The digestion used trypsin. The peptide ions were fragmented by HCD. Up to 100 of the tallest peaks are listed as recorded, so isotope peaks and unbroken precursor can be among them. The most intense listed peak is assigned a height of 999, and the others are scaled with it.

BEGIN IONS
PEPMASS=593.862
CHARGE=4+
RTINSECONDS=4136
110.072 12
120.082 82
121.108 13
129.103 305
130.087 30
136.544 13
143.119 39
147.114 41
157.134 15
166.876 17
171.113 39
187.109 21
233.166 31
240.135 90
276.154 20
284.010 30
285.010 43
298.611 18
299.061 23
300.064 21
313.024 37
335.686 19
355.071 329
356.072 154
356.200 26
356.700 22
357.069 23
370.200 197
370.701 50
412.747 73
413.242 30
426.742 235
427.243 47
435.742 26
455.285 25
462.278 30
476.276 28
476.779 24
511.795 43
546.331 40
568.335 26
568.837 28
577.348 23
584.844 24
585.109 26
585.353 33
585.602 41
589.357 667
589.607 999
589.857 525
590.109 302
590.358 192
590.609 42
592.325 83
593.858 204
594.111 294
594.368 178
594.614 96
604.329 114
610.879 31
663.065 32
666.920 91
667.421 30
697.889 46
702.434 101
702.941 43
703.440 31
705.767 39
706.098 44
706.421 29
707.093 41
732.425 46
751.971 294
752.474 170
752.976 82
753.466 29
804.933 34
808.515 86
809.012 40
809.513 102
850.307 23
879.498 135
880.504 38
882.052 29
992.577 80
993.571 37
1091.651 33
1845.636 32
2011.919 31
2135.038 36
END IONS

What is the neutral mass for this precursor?
2371.419 Da = 4 × (m/z − 1.00728).

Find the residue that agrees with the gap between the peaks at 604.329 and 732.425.
Difference 128.096, in line with lysine (K) (residue mass 128.095).

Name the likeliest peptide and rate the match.
  EKKSHFIVALKVLFKSQIEK (near certain, 99%)

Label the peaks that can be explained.
589.607: precursor-NH3++++ | 589.357: precursor-H2O++++ | 589.857: precursor-NH3++++ iso1 | 129.103: y1-H2O+ | 590.109: precursor-NH3++++ iso2 | 594.111: precursor++++ iso1 | 751.971: y13++ | 426.742: b7-H2O++ | 593.858: precursor++++ | 370.200: b6-H2O++ | 590.358: precursor-NH3++++ iso3 | 752.474: y13++ iso1 | 879.498: y7+ | 604.329: y5+ | 702.434: y12++ | 666.920: y11++ | 240.135: b2-H2O+ | 808.515: y14++ | 120.082: F immonium | 752.976: y13++ iso2 | 992.577: y8+ | 370.701: b6-H2O++ iso1 | 427.243: b7-H2O++ iso1 | 732.425: y6+ | 706.098: y18+++ iso1 | 702.941: y12++ iso1 | 511.795: b9-H2O++ | 147.114: y1+ | 546.331: y9++ | 809.012: y14++ iso1 | 143.119: int. VA-CO | 171.113: int. VA | 705.767: y18+++ | 880.504: y7+ iso1 | 1091.651: y9+ | 663.065: y17+++ | 703.440: y12++ iso2 | 130.087: y1-NH3+ | 667.421: y11++ iso1 | 882.052: y15++ | 476.276: b8-H2O++ | 568.837: b10-NH3++ | 568.335: b10-H2O++ | 435.742: b7++ | 476.779: b8-H2O++ iso1 | 577.348: b10++ | 276.154: y2+ | 110.072: H immonium

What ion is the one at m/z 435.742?
m/z 435.742 = b7++; the first 7 residues (EKKSHFI), charge 2+.

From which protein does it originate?
Aurora kinase B (AURKB, Q96GD4), residues 96 to 115.